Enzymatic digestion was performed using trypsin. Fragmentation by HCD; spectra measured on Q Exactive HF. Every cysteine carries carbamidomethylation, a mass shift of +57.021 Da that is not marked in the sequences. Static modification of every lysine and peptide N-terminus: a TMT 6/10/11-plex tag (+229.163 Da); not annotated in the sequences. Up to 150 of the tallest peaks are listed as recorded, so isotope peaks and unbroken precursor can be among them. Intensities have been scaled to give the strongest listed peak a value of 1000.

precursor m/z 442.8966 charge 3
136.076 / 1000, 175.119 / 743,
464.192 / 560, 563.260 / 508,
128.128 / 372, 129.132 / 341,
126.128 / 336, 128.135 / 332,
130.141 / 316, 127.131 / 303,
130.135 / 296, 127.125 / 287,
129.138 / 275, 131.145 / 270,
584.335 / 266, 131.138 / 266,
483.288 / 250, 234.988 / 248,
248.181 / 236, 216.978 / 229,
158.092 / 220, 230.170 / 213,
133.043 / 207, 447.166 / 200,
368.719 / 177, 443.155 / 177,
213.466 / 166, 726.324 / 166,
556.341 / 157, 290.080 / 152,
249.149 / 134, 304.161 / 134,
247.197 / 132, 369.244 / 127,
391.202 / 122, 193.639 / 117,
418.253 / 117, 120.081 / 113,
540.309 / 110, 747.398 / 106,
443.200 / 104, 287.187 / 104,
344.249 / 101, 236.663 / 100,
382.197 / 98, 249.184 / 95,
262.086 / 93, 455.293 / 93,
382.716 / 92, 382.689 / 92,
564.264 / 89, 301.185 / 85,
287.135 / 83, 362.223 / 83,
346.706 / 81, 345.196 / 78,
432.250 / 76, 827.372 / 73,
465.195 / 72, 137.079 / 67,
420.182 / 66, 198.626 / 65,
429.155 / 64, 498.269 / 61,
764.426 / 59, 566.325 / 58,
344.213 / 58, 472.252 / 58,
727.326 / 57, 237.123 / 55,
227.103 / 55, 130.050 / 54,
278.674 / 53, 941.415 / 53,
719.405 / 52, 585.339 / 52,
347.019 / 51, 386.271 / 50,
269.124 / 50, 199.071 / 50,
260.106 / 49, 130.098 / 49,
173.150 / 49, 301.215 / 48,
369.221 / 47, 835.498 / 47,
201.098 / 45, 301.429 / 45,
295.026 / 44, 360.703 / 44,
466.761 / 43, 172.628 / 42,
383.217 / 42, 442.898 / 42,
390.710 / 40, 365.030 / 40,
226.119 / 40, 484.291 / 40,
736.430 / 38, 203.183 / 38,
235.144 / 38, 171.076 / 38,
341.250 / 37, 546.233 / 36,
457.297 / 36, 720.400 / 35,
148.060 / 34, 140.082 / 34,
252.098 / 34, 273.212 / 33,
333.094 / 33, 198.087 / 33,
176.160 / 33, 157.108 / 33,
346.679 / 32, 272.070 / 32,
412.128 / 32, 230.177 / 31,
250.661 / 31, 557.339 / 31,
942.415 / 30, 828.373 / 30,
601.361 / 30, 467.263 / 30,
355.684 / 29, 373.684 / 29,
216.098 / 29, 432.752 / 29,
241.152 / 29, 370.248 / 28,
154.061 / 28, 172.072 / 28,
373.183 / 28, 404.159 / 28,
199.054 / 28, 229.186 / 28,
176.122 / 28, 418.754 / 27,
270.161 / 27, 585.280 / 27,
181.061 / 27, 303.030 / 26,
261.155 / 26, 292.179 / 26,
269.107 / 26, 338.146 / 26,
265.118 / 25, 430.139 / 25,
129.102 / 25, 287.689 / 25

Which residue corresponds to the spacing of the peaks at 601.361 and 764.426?
The gap amounts to 163.065; the matching residue is tyrosine (Y) at residue mass 163.063.

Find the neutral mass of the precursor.
Computed: 1325.668 Da. Method: (m/z − 1.00728) × 3.

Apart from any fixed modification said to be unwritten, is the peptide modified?
No modification to report.

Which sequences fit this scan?
RNTYVCER
Probability: 0.99
Also possible: none found

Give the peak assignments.
175.119: y1 | 304.161: y2 | 464.192: y3 | 563.260: y4 | 726.324: y5 | 827.372: y6 | 941.415: y7 | 386.271: b1 | 193.639: b1^2 | 250.661: b2^2 | 601.361: b3 | 301.185: b3^2 | 764.426: b4 | 382.716: b4^2 | 432.250: b5^2 | 157.108: y1-18 | 158.092: y1-17 | 287.135: y2-17 | 447.166: y3-17 | 546.233: y4-17 | 483.288: b2-17 | 584.335: b3-17 | 292.179: b3-18^2 | 747.398: b4-17 | 736.430: a4 | 442.898: prec^3 | 198.087: int(NT-18) | 216.098: int(NT) | 237.123: int(TY-28) | 260.106: int(VC) | 262.086: int(CE-28) | 265.118: int(TY) | 272.070: int(CE-18) | 290.080: int(CE) | 133.043: imm(C(cam)) | 136.076: imm(Y) | 230.170: whole tag | 126.128: reporter ion | 127.125: reporter ion | 127.131: reporter ion | 128.128: reporter ion | 128.135: reporter ion | 129.132: reporter ion | 129.138: reporter ion | 130.135: reporter ion | 130.141: reporter ion | 131.138: reporter ion | 131.145: reporter ion | 137.079: imm(Y) isotope | 176.122: y1 isotope | 383.217: b4^2 isotope | 432.752: b5^2 isotope | 465.195: y3 isotope | 484.291: b2-17 isotope | 564.264: y4 isotope | 585.339: b3-17 isotope | 727.326: y5 isotope | 828.373: y6 isotope | 942.415: y7 isotope